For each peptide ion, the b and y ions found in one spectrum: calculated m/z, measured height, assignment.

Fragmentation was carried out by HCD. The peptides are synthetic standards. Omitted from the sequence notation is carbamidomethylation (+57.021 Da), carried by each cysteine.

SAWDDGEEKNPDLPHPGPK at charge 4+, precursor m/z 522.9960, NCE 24
* 147.113	562 (y1)
* 159.076	3708 (b2)
* 316.679	856 (y6++)
* 373.221	803 (y7++)
* 398.240	583 (y4)
* 505.591	356 (y14+++)
* 536.283	296 (y10++)
* 543.934	512 (y15+++)
* 582.276	2959 (y16+++)
* 632.352	1859 (y6)
* 644.302	9999 (y17+++)
* 667.982	738 (y18+++)
* 745.436	373 (y7)
* 757.884	439 (y14++)
* 815.397	625 (y15++)
* 872.910	826 (y16++)

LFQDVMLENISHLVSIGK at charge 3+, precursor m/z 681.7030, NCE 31
* 147.113	1922 (y1)
* 204.134	9047 (y2)
* 261.160	8559 (b2)
* 317.218	2761 (y3)
* 377.235	614 (y7++)
* 389.218	2228 (b3)
* 404.250	9994 (y4)
* 420.751	1045 (y8++)
* 477.293	533 (y9++)
* 503.319	3425 (y5)
* 504.245	2522 (b4)
* 534.314	2353 (y10++)
* 598.835	4480 (y11++)
* 603.314	1079 (b5)
* 616.403	2900 (y6)
* 655.377	8276 (y12++)
* 720.898	9999 (y13++)
* 734.354	645 (b6)
* 753.462	3088 (y7)
* 770.432	4538 (y14++)
* 820.429	583 (b14++)
* 827.945	8686 (y15++)
* 840.494	8783 (y8)
* 891.975	7167 (y16++)
* 948.998	459 (b17++)
* 953.578	2179 (y9)
* 965.509	2573 (y17++)
* 1067.621	4343 (y10)
* 1196.663	4929 (y11)
* 1309.747	2798 (y12)
* 1440.788	1505 (y13)

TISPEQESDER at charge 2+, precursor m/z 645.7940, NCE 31
* 175.119	887 (y1)
* 215.139	6064 (b2)
* 302.171	2478 (b3)
* 304.162	4052 (y2)
* 382.164	146 (y6++)
* 419.188	309 (y3)
* 446.686	192 (y7++)
* 495.212	9999 (y8++)
* 506.221	1523 (y4)
* 538.728	8398 (y9++)
* 595.270	106 (y10++)
* 635.263	1883 (y5)
* 656.325	103 (b6)
* 763.322	2505 (y6)
* 892.364	1588 (y7)
* 989.417	6625 (y8)
* 1076.449	8593 (y9)

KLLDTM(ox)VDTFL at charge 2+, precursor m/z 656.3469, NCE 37
* 132.102	7597 (y1)
* 242.186	934 (b2)
* 279.170	9999 (y2)
* 355.270	3239 (b3)
* 359.694	1236 (b6++)
* 470.297	4023 (b4)
* 517.265	1448 (b9++)
* 571.345	3066 (b5)
* 718.380	8476 (b6)
* 817.449	4502 (b7)
* 932.476	6210 (b8)
* 1033.523	4682 (b9)
* 1180.592	782 (b10)

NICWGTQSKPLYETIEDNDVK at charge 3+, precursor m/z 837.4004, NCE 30
* 147.113	3005 (y1)
* 228.134	6884 (b2)
* 246.181	5517 (y2)
* 360.164	533 (y6++)
* 361.208	581 (y3)
* 388.165	9145 (b3)
* 467.230	584 (y8++)
* 475.251	3281 (y4)
* 574.244	472 (b4)
* 590.278	2956 (y5)
* 631.266	455 (b5)
* 718.351	2103 (y12++)
* 719.321	6381 (y6)
* 782.399	1125 (y13++)
* 825.915	1054 (y14++)
* 832.405	3410 (y7)
* 889.944	646 (y15++)
* 933.452	4509 (y8)
* 940.468	1872 (y16++)
* 968.979	5751 (y17++)
* 1062.018	5742 (y18++)
* 1062.495	9267 (y9)
* 1142.034	6279 (y19++)
* 1225.558	2661 (y10)
* 1338.642	704 (y11)
* 1435.695	9999 (y12)
* 1563.790	627 (y13)
* 1650.822	732 (y14)

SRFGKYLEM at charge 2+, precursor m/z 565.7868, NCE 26
* 150.058	1277 (y1)
* 244.140	970 (b2)
* 279.101	2140 (y2)
* 370.198	263 (b6++)
* 391.209	306 (b3)
* 392.185	690 (y3)
* 426.740	2593 (b7++)
* 448.230	317 (b4)
* 491.261	9999 (b8++)
* 555.248	592 (y4)
* 576.325	2384 (b5)
* 739.389	3051 (b6)
* 852.473	6586 (b7)
* 887.433	662 (y7)
* 981.515	989 (b8)

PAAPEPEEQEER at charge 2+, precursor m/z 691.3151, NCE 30
* 169.097	9301 (b2)
* 175.119	663 (y1)
* 240.134	9350 (b3)
* 304.162	862 (y2)
* 337.187	437 (b4)
* 433.204	303 (y3)
* 458.704	3425 (y7++)
* 466.230	1489 (b5)
* 523.225	86 (y8++)
* 561.263	622 (y4)
* 571.752	4646 (y9++)
* 607.270	3191 (y10++)
* 642.789	106 (y11++)
* 690.305	757 (y5)
* 692.325	2470 (b7)
* 819.348	491 (y6)
* 821.368	127 (b8)
* 916.401	8661 (y7)
* 1045.443	1089 (y8)
* 1142.496	9999 (y9)
* 1213.533	1892 (y10)
* 1284.570	1065 (y11)

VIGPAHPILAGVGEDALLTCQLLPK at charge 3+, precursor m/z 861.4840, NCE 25
* 147.113	411 (y1)
* 244.166	9999 (y2)
* 357.250	3010 (y3)
* 563.343	323 (b12++)
* 598.392	342 (y5)
* 713.888	1943 (b15++)
* 749.407	4738 (b16++)
* 758.423	1761 (y6)
* 805.949	2400 (b17++)
* 859.471	4511 (y7)
* 862.491	839 (b18++)
* 913.015	965 (b19++)
* 969.588	381 (b10)
* 972.555	3752 (y8)
* 1057.059	1561 (b21++)
* 1085.639	1459 (y9)
* 1113.601	5302 (b22++)
* 1125.678	493 (b12)
* 1170.143	3171 (b23++)
* 1185.646	359 (y23++)
* 1271.703	457 (y11)
* 1497.806	490 (b16)

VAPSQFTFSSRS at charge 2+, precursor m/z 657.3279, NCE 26
* 171.113	412 (b2)
* 262.151	38 (y2)
* 268.166	38 (b3)
* 349.183	104 (y3)
* 355.198	32 (b4)
* 436.215	266 (y4)
* 480.233	101 (y8++)
* 483.256	65 (b5)
* 523.749	46 (y9++)
* 572.275	9999 (y10++)
* 583.283	402 (y5)
* 604.807	46 (b11++)
* 607.794	806 (y11++)
* 630.325	66 (b6)
* 684.331	630 (y6)
* 731.372	15 (b7)
* 831.400	688 (y7)
* 878.441	13 (b8)
* 959.458	321 (y8)
* 965.473	9 (b9)
* 1046.490	383 (y9)
* 1143.543	616 (y10)
* 1214.580	38 (y11)

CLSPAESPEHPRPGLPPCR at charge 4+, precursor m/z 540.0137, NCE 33
* 175.119	1218 (y1)
* 265.131	727 (y4++)
* 274.122	3510 (b2)
* 361.154	2964 (b3)
* 396.214	420 (y10+++)
* 432.202	857 (y3)
* 471.579	1592 (y12+++)
* 500.589	2103 (y13+++)
* 525.287	6015 (y9++)
* 529.255	1623 (y4)
* 593.817	5170 (y10++)
* 599.634	7148 (y16+++)
* 608.302	1260 (b17+++)
* 628.644	3322 (y17+++)
* 658.338	1589 (y11++)
* 666.339	361 (y18+++)
* 706.864	9989 (y12++)
* 750.380	9999 (y13++)
* 796.413	1863 (y7)
* 814.896	8544 (b15++)
* 814.902	8544 (y14++)
* 850.420	8852 (y15++)
* 898.947	851 (y16++)
* 942.463	2427 (y17++)

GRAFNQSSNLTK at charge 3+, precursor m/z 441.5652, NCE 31
* 147.113	4511 (y1)
* 214.130	773 (b2)
* 248.160	4099 (y2)
* 273.643	1781 (b5++)
* 285.167	2314 (b3)
* 325.179	1407 (y6++)
* 337.672	995 (b6++)
* 361.245	1426 (y3)
* 381.188	592 (b7++)
* 389.209	599 (y7++)
* 432.235	7260 (b4)
* 475.287	2517 (y4)
* 546.278	8500 (b5)
* 562.320	8373 (y5)
* 649.352	9999 (y6)
* 674.337	1582 (b6)
* 761.369	916 (b7)
* 777.410	781 (y7)

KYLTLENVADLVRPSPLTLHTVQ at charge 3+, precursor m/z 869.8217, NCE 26
* 147.076	9999 (y1)
* 292.166	709 (b2)
* 405.250	1113 (b3)
* 484.251	965 (y4)
* 619.381	706 (b5)
* 730.933	867 (y13++)
* 788.446	5903 (y14++)
* 995.042	1069 (y18++)
* 995.552	1463 (y9)
* 1051.584	885 (y19++)
* 1092.605	870 (y10)
* 1102.108	1632 (y20++)
* 1158.650	2292 (y21++)